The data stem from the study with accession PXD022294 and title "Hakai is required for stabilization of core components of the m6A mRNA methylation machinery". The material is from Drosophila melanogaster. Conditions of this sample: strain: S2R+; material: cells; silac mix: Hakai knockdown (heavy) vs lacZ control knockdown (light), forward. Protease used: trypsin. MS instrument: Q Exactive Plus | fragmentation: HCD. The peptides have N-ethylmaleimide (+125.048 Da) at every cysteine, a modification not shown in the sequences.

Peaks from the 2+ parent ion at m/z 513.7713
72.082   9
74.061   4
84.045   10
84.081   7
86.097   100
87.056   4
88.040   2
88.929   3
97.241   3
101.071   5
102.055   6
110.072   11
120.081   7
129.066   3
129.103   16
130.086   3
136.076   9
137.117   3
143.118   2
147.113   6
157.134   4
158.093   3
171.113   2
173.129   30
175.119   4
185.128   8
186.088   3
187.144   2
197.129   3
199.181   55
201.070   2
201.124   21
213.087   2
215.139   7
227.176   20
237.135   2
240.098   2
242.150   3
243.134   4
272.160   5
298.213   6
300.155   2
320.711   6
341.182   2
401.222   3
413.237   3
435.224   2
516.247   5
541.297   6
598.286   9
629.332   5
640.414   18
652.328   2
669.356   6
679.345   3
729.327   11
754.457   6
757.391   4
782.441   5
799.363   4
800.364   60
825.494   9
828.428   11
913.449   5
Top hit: IIAMYYSR[+10.0083]
Confidence: 0.99
Modifications: a heavy SILAC label on R8
Bond coverage: 7 of 7
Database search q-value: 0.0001
Peak identities:
72.082   9 (n/a)
74.061   4 (n/a)
84.045   10 (n/a)
84.081   7 (n/a)
86.097   100 (imm(L/I))
87.056   4 (n/a)
88.040   2 (n/a)
88.929   3 (n/a)
97.241   3 (n/a)
101.071   5 (n/a)
102.055   6 (n/a)
110.072   11 (n/a)
120.081   7 (n/a)
129.066   3 (n/a)
129.103   16 (n/a)
130.086   3 (n/a)
136.076   9 (imm(Y))
137.117   3 (n/a)
143.118   2 (n/a)
147.113   6 (n/a)
157.134   4 (n/a)
158.093   3 (n/a)
171.113   2 (n/a)
173.129   30 (n/a)
175.119   4 (n/a)
185.128   8 (y1)
186.088   3 (n/a)
187.144   2 (n/a)
197.129   3 (n/a)
199.181   55 (a2)
201.070   2 (n/a)
201.124   21 (n/a)
213.087   2 (n/a)
215.139   7 (n/a)
227.176   20 (b2)
237.135   2 (n/a)
240.098   2 (n/a)
242.150   3 (n/a)
243.134   4 (n/a)
272.160   5 (y2)
298.213   6 (b3)
300.155   2 (n/a)
320.711   6 (n/a)
341.182   2 (n/a)
401.222   3 (n/a)
413.237   3 (n/a)
435.224   2 (y3)
516.247   5 (n/a)
541.297   6 (n/a)
598.286   9 (y4)
629.332   5 (n/a)
640.414   18 (n/a)
652.328   2 (n/a)
669.356   6 (n/a)
679.345   3 (n/a)
729.327   11 (y5)
754.457   6 (n/a)
757.391   4 (n/a)
782.441   5 (n/a)
799.363   4 (n/a)
800.364   60 (y6)
825.494   9 (n/a)
828.428   11 (n/a)
913.449   5 (y7)